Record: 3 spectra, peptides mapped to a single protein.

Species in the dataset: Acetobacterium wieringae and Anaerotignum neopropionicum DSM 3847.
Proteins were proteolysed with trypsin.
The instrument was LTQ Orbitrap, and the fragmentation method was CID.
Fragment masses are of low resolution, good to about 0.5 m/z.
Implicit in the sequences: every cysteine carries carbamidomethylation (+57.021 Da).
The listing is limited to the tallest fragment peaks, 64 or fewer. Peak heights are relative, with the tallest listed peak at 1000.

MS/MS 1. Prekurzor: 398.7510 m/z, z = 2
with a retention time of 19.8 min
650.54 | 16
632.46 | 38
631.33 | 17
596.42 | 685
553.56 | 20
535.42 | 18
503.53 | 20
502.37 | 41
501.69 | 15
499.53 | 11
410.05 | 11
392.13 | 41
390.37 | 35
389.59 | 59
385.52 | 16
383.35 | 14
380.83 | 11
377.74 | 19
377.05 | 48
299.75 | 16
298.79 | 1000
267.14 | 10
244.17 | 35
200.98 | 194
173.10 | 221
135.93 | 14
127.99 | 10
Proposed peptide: SLPVGVPK, probability 98%
Marked peaks: 298.79 [y6^2+]; 596.42 [y6]; 173.10 [a2]; 200.98 [y4^2+ or b2]; 632.46 [b7-H2O]; 244.17 [y2]

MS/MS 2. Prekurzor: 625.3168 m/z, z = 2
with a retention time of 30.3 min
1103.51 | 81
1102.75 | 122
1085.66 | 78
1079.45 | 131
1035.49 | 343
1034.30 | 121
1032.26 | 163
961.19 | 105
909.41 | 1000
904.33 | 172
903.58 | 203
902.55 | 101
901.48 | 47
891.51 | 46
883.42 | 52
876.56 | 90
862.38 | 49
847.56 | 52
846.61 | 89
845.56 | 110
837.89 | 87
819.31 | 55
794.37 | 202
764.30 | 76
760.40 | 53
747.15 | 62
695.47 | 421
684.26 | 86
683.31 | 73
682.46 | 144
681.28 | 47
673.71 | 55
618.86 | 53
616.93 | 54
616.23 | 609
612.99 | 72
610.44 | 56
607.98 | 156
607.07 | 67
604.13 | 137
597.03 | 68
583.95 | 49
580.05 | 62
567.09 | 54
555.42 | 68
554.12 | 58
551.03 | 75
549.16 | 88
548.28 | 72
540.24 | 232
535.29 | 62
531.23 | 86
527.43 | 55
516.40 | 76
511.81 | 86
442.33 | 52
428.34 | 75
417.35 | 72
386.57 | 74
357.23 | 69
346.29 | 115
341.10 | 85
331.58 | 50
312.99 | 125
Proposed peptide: GLGIDVM[Oxidation]MAGAAK, probability 98%
Marked peaks: 909.41 [y9]; 616.23 [precursor-H2O^2+]; 695.47 [y7]; 540.24 [y11^2+]; 794.37 [y8]; 904.33 [b9]; 1032.26 [b11]; 1079.45 [y11]; 346.29 [y4]; 961.19 [b10]; 684.26 [b7-H2O]; 531.23 [y6-NH3 or y11-H2O^2+]; 511.81 [y10^2+]; 341.10 [b4]; 428.34 [a5]; 548.28 [y6]; 417.35 [y5]; 555.42 [b6]; 891.51 [y9-H2O]

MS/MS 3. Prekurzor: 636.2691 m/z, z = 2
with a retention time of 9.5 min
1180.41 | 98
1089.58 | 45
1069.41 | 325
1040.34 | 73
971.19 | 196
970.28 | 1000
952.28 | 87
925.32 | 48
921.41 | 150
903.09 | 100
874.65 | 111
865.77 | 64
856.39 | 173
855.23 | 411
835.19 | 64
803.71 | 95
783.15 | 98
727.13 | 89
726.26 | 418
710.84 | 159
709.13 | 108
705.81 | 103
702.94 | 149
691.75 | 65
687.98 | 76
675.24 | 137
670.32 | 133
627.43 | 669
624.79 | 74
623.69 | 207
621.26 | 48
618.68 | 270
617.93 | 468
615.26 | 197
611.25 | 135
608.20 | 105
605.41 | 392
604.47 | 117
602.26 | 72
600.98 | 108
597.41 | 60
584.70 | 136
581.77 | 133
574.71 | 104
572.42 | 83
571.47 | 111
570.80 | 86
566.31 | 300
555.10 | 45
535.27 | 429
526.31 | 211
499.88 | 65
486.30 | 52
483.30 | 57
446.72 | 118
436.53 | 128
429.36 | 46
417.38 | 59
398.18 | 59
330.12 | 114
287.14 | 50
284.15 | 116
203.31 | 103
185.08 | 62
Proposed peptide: TTVDECSQM[Oxidation]GK, probability 99%
Marked peaks: 970.28 [y8]; 627.43 [precursor-H2O^2+]; 535.27 [y9^2+]; 726.26 [y6]; 855.23 [y7]; 1069.41 [y9]; 566.31 [y5]; 971.19 [y8 13C]; 856.39 [y7 13C]; 921.41 [b8]; 284.15 [b3-H2O]; 203.31 [b2]; 727.13 [y6 13C]; 952.28 [y8-H2O]; 1040.34 [a9]; 185.08 [b2-H2O]; 417.38 [b4]

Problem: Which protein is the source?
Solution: Tm-1-like ATP-binding domain-containing protein (ACWI_08340, A0A1F2PK02, Acetobacterium wieringae).

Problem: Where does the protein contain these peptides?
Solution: GLGIDVMMAGAAK (71-83), SLPVGVPK (115-122), TTVDECSQMGK (311-321).

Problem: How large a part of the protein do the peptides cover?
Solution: Coverage 8% (32/405 residues).